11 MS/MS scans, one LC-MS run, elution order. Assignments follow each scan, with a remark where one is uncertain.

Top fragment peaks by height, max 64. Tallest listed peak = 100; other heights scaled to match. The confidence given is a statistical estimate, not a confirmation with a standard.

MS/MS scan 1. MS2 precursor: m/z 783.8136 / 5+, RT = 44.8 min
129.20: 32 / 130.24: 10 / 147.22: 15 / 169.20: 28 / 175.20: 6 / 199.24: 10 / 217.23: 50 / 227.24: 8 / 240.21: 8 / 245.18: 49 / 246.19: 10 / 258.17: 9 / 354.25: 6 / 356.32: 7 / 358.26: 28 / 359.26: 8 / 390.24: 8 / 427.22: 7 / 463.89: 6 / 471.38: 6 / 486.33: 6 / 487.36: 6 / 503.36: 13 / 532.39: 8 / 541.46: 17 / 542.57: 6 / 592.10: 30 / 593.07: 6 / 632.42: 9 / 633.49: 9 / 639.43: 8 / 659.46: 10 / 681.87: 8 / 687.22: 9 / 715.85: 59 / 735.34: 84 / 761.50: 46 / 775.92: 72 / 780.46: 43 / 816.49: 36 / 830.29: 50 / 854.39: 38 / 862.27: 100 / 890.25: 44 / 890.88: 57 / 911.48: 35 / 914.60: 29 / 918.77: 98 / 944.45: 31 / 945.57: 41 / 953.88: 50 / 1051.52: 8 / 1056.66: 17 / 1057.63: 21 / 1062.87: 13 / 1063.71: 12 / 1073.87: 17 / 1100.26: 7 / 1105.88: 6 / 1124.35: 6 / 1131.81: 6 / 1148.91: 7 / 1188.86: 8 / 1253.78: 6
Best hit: LMLLEKDVNPGAKEETPGQRPVVTETHQLAELNEK as its M+1 isotope
Conf.: strong
Modifications: none | Explained intensity: 41%
Annotation: 147.22: y1; 390.24: y3; 503.36: y4; 632.42: y5; 816.49: y7; 944.45: y8; 541.46: y9++; 592.10: y10++; 854.39: y15++; 1073.87: y19++; 1124.35: y20++; 1188.86: y21++; 953.88: y26+++; 1105.88: y30+++; 1148.91: y31+++; 245.18: b2; 358.26: b3; 471.38: b4; 1056.66: b9; 911.48: b25+++; 945.57: b26+++; 129.20: y1-H2O; 258.17: y2-H2O; 486.33: y4-NH3; 227.24: b2-H2O; 217.23: a2; 914.60: a8; 359.26: b3 isotope

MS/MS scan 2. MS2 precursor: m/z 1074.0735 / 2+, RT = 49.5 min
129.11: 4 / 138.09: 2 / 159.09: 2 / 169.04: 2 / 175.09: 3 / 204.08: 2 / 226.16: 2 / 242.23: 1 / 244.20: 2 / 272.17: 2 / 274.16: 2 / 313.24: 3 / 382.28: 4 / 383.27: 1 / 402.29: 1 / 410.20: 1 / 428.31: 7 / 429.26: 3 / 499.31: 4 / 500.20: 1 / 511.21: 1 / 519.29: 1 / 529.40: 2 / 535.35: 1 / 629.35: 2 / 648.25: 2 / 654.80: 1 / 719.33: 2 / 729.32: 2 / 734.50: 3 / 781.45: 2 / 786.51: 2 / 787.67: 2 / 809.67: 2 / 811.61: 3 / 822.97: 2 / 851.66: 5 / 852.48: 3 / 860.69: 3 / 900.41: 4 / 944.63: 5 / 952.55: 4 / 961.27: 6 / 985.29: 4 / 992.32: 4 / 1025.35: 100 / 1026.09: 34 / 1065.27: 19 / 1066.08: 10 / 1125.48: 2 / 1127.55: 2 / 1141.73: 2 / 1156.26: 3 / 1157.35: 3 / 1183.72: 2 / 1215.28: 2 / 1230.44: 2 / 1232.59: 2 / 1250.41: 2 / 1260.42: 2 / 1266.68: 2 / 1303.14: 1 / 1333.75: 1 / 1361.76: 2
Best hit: RRS[Phospho]PAAFTSPPIGTVTPALK
Conf.: weak
Next best: RRSPAAFTS[Phospho]PPIGTVTPALK - very weak
These differ only in where the modification sits.
Annotation for the leading candidate: 428.31: y4; 529.40: y5; 719.33: b6; 382.28: b3-H3PO4; 811.61: b16-H3PO4++; 1025.35: prec-H3PO4++; 1065.27: prec-H2O++; 429.26: y4 isotope

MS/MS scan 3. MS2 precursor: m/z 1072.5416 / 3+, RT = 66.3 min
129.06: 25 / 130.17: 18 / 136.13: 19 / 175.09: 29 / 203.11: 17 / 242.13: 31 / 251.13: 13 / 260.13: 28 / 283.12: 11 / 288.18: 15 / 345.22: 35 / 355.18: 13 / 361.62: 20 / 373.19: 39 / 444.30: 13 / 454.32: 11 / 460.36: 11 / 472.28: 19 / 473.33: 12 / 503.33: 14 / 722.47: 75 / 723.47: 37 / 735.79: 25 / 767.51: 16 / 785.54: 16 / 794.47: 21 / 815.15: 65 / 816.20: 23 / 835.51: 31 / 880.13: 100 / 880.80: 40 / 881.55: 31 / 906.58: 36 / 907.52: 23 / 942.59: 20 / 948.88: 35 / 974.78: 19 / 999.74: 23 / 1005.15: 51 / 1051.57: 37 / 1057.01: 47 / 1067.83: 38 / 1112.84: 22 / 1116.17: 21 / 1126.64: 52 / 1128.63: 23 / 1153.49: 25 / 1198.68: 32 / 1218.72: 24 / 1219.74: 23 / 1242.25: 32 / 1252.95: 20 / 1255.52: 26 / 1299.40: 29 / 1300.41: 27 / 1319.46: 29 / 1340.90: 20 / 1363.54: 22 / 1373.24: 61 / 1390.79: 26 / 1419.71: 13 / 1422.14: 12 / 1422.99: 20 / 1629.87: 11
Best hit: TTGIVM[Oxidation]DSGDGVTHTVPIYEGYALPH[Oxidation]AILR
Conf.: very weak
Next best: TTGIVM[Oxidation]DSGDGVTHTVPIYEGYALP[Oxidation]HAILR - very weak
These differ only in where the modification sits.
Annotation for the leading candidate: 175.09: y1; 288.18: y2; 722.47: y6; 361.62: y6++; 835.51: y7; 906.58: y8; 1126.64: y10; 815.15: y14++; 1299.40: y24++; 1422.14: y26++; 948.88: y26+++; 1005.15: y28+++; 203.11: b2; 260.13: b3; 373.19: b4; 794.47: b16++; 1051.57: y9-H2O; 242.13: b3-H2O; 355.18: b4-H2O; 785.54: b16-H2O++; 345.22: a4; 444.30: a5; 454.32: b5-H2O or y4-H2O; 472.28: y4 or b5; 735.79: b15-H2O++ or y20-H2O+++; 136.13: Y immonium; 723.47: y6 isotope; 907.52: y8 isotope

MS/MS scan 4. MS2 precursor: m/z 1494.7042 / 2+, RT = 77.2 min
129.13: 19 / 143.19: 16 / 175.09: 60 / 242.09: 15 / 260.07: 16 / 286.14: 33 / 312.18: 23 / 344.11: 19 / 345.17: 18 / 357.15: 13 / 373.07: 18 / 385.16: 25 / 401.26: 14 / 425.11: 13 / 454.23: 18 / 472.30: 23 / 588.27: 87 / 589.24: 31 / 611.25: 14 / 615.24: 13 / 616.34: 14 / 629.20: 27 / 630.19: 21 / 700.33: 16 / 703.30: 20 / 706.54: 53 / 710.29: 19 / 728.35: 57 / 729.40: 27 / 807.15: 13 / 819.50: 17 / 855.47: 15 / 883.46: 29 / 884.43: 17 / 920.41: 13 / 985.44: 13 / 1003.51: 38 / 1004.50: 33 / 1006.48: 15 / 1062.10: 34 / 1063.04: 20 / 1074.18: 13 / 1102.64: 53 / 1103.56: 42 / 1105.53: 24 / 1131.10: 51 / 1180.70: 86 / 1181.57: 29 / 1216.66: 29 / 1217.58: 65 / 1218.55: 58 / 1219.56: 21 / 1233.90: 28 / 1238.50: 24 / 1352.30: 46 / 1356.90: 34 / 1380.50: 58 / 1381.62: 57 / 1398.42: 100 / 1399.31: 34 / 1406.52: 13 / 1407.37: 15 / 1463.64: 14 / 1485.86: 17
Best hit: GLDVEDVKFVINYDYPN[Deamidated]SSEDYIHR
Conf.: weak
Next best: GLDVEDVKFVIN[Deamidated]YDYPNSSEDYIHR - very weak
These differ only in where the modification sits.
Annotation for the leading candidate: 175.09: y1; 312.18: y2; 588.27: y4; 703.30: y5; 1006.48: y8; 1218.55: y10; 1381.62: y11; 1131.10: y18++; 1180.70: y19++; 1352.30: y22++; 286.14: b3; 385.16: b4; 629.20: b6; 728.35: b7; 1003.51: b9; 1102.64: b10; 611.25: b6-H2O; 710.29: b7-H2O; 985.44: b9-H2O; 143.19: a2; 357.15: a4; 700.33: a7; 1485.86: prec-H2O++; 589.24: y4 isotope; 729.40: b7 isotope; 1103.56: b10 isotope; 1219.56: y10 isotope

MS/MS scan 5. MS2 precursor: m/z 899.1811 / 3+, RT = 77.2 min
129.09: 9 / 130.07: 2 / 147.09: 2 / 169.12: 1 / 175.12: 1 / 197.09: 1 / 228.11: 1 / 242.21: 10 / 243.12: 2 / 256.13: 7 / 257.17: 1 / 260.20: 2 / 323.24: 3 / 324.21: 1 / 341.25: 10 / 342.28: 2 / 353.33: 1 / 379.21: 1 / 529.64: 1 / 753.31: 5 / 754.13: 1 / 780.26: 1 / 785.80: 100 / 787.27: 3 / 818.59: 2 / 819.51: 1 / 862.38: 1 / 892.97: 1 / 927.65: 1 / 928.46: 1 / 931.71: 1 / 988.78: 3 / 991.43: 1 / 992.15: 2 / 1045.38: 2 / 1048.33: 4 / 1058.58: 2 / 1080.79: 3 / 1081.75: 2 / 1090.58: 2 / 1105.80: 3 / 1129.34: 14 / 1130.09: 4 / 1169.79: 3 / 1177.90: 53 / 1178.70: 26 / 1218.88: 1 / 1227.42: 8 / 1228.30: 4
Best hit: LKVPPAINQFTQALDRQTATQLLK as its M+1 isotope
Conf.: moderate
Annotation: 1058.58: y9; 988.78: y17++; 1129.34: y20++; 1177.90: y21++; 785.80: y21+++; 1227.42: y22++; 242.21: b2; 341.25: b3; 129.09: y1-H2O; 323.24: b3-H2O

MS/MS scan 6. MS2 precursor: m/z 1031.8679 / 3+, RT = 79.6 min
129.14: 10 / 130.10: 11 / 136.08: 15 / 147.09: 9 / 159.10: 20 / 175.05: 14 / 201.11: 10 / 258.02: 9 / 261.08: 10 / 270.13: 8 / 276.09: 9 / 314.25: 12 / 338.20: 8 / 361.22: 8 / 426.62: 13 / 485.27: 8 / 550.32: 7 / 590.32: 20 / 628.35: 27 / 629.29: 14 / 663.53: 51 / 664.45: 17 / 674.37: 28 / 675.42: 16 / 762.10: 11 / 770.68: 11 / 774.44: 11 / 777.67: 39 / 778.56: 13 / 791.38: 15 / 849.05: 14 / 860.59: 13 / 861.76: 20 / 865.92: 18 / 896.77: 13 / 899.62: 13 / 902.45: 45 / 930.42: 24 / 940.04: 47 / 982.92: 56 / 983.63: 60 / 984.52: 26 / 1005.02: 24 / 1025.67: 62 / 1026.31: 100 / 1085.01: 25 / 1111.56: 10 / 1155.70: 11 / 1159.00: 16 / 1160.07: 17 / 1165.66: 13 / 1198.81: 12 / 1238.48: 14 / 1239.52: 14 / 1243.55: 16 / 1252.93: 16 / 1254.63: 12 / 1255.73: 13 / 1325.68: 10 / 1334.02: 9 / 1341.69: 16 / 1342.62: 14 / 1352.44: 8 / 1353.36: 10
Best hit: TRLQQELDDLLVDLDHQRQSVSNLEK as its M+1 isotope
Conf.: very weak
Next best: TRLQQELDDLLVDLDHQRQ[Deamidated]SVSNLEK - very weak; TRLQQELDDLLVDLDHQ[Deamidated]RQSVSNLEK - very weak
Annotation for the leading candidate: 147.09: y1; 276.09: y2; 590.32: y5; 777.67: y13++; 314.25: b5++; 550.32: b9++; 770.68: b13++; 1159.00: b19++; 902.45: b23+++; 940.04: b24+++; 982.92: b25+++; 129.14: y1-H2O; 485.27: y4-H2O; 258.02: b2 or y2-H2O; 663.53: b11++ or y11++; 1325.68: y11 or b11; 1025.67: prec-H2O+++

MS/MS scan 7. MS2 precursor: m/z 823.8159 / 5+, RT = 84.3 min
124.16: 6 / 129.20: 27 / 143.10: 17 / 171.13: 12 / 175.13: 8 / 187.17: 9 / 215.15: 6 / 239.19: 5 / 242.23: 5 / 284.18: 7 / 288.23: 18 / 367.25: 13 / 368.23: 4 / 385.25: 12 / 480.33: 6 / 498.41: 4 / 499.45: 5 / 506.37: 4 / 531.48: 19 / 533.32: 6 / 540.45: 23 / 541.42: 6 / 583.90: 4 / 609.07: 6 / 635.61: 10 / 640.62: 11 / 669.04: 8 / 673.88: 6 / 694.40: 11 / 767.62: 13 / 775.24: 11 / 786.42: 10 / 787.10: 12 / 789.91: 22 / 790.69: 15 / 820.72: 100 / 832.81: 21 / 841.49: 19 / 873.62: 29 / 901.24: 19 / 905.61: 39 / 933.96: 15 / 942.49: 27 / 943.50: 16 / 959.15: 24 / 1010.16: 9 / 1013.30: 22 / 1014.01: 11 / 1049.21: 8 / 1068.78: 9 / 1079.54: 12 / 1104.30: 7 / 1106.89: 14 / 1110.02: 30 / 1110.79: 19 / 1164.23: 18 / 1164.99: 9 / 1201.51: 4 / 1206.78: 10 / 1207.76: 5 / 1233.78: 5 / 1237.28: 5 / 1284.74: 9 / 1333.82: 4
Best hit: GILTLKYPIEHGIITNW[Dioxidation]DDMEKIWHHTFYNELR
Conf.: moderate
Next best: GILTLKYPIEHGIITNWDDMEKIW[Dioxidation]HHTFYNELR - very weak
These differ only in where the modification sits.
Annotation for the leading candidate: 175.13: y1; 288.23: y2; 694.40: y5; 841.49: y6; 942.49: y7; 1079.54: y8; 540.45: y8++; 609.07: y9++; 1010.16: y15++; 1164.23: y27+++; 1206.78: y28+++; 171.13: b2; 284.18: b3; 385.25: b4; 498.41: b5; 775.24: b14++; 1049.21: b18++; 1106.89: b19++; 905.61: b23+++; 367.25: b4-H2O; 480.33: b5-H2O; 873.62: b16-H2O++; 143.10: a2 or b3++; 368.23: b4-H2O isotope; 943.50: y7 isotope

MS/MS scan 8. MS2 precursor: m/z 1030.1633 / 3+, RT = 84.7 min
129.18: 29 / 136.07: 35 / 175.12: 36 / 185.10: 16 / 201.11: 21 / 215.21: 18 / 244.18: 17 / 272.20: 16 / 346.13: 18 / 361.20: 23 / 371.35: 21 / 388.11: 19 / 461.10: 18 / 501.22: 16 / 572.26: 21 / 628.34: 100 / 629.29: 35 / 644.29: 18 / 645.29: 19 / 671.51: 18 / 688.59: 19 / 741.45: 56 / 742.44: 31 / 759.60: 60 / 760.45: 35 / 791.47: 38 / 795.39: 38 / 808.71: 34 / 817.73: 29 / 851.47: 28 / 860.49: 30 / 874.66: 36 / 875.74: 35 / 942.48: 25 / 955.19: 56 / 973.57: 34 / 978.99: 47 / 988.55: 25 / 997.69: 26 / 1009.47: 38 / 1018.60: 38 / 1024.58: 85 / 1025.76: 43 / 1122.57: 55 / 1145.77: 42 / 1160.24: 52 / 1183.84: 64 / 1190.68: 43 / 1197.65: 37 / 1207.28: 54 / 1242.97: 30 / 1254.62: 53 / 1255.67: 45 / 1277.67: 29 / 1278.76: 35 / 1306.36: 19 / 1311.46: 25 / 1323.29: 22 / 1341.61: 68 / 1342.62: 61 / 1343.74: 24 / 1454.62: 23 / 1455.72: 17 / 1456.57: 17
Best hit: CDIDIRKDLYAN[Deamidated]NVLSGGTTM[Oxidation]YPGIADR
Conf.: weak
Next best: CDIDIRKDLYANN[Deamidated]VLSGGTTM[Oxidation]YPGIADR - very weak
These differ only in where the modification sits.
Annotation for the leading candidate: 175.12: y1; 361.20: y3; 628.34: y6; 791.47: y7; 1197.65: y11; 1254.62: y12; 1341.61: y13; 671.51: y13++; 1454.62: y14; 1009.47: y19++; 817.73: b14++; 874.66: b15++; 272.20: y2-H2O; 201.11: b2-H2O; 942.48: b8-NH3; 136.07: Y immonium; 629.29: y6 isotope; 1255.67: y12 isotope; 1342.62: y13 isotope; 1455.72: y14 isotope

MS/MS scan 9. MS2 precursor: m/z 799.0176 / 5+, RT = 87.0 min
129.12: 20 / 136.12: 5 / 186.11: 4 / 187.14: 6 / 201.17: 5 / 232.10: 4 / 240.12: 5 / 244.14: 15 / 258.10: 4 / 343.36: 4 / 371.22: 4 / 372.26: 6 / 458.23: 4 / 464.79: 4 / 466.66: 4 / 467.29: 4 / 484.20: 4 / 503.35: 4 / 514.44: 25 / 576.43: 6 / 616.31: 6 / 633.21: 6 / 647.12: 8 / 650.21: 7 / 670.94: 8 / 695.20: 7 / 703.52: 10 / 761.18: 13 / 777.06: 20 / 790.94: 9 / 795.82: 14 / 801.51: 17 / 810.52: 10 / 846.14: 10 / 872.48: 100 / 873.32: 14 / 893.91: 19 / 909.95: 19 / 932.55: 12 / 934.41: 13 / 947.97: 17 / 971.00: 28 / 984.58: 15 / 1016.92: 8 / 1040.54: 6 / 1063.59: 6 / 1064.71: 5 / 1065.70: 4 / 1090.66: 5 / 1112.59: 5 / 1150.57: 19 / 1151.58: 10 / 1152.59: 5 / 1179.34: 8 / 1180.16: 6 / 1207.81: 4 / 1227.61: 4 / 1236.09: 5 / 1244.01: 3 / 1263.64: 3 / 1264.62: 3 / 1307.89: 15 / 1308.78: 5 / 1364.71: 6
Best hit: KEIIQDVTLHDLDVANARPQGGQDILSMMGQLMKPK as its M+1 isotope
Conf.: very weak
Next best: KEIIQDVTLHDLDVAN[Deamidated]ARPQGGQDILSMMGQLMKPK - very weak; KEIIQDVTLHDLDVANAR[Deamidated]PQGGQDILSMMGQLMKPK - very weak; KEIIQDVTLHDLDVANARPQ[Deamidated]GGQDILSMMGQLMKPK - very weak
Annotation for the leading candidate: 244.14: y2; 372.26: y3; 503.35: y4; 616.31: y5; 801.51: y7; 932.55: y8; 1063.59: y9; 1150.57: y10; 1263.64: y11; 984.58: y27+++; 258.10: b2; 371.22: b3; 186.11: b3++; 484.20: b4; 1040.54: b9; 647.12: b11++; 703.52: b12++; 761.18: b13++; 846.14: b15++; 1307.89: b24++; 872.48: b24+++; 909.95: b25+++; 129.12: y1-H2O; 240.12: b2-H2O; 343.36: a3; 810.52: b14++ or y14++; 1064.71: y9 isotope; 1151.58: y10 isotope

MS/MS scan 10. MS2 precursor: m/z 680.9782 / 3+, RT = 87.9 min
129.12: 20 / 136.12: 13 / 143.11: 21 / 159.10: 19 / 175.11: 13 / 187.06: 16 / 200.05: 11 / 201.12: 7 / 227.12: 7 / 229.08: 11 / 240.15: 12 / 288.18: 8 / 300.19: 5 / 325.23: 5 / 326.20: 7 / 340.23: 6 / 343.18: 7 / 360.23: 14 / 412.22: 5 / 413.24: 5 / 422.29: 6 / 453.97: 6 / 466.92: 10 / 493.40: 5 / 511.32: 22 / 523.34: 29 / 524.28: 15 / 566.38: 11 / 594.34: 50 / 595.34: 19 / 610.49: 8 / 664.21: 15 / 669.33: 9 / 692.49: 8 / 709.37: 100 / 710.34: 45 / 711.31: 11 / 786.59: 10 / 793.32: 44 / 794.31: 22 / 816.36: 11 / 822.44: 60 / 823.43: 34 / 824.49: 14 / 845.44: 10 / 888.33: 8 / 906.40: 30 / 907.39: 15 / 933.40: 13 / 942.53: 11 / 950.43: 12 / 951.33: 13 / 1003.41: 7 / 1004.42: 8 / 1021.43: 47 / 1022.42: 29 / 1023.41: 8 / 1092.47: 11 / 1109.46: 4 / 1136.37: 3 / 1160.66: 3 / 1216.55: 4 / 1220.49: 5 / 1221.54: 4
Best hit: GGGGGGGGSFRGGGGGGGGSFRGGGR as its M+2 isotope
Conf.: weak
Annotation: 175.11: y1; 793.32: y8; 1021.43: y12; 511.32: y12++; 360.23: y13+++; 906.40: y22++; 229.08: b4; 343.18: b6; 1003.41: y12-H2O; 1004.42: y12-NH3; 933.40: b25++ or a13; 794.31: y8 isotope; 1022.42: y12 isotope

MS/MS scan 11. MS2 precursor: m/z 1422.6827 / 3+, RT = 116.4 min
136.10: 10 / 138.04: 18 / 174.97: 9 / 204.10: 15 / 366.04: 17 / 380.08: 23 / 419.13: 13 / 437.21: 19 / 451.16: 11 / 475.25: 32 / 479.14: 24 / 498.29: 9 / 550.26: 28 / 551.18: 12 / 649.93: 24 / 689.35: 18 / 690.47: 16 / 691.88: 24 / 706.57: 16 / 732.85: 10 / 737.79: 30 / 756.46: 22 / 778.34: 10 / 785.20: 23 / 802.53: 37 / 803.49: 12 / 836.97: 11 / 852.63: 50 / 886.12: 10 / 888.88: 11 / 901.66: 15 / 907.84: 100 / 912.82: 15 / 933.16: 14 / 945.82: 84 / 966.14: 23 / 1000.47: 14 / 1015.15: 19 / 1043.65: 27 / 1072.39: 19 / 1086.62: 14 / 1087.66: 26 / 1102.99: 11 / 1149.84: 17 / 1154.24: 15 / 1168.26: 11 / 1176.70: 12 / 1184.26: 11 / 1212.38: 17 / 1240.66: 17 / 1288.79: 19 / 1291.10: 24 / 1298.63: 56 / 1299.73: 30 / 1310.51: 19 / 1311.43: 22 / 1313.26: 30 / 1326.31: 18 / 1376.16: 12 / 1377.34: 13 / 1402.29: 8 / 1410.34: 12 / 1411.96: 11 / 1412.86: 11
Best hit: LCYVALDFEQEMATAASSSSLEKSYELPDGQVITIGNER as its M+1 isotope
Conf.: strong
Modifications: none | Explained intensity: 40%
Annotation: 174.97: y1; 475.25: y4; 689.35: y6; 802.53: y7; 901.66: y8; 1086.62: y10; 1298.63: y12; 649.93: y12++; 706.57: y13++; 852.63: y15++; 1168.26: y21++; 1291.10: y24++; 1326.31: y25++; 380.08: b3; 479.14: b4; 550.26: b5; 778.34: b7; 1311.43: b11; 1000.47: b19-H2O++; 451.16: a4 or y8++; 1411.96: y13 or y27++; 136.10: Y immonium; 551.18: b5 isotope; 803.49: y7 isotope; 1299.73: y12 isotope

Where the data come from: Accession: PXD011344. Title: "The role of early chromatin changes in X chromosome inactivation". Biological source: Mus musculus. The sample: strain: TX1072 female embryonic stem cell line or derived clone; material: embryonic stem cell nuclear extract; extract: anti-FLAG immunoprecipitation, on-bead digest. Cleaved with trypsin. Fragmentation was carried out by HCD, with Orbitrap Fusion as the instrument. MS2 resolution: low (0.5 m/z tolerance).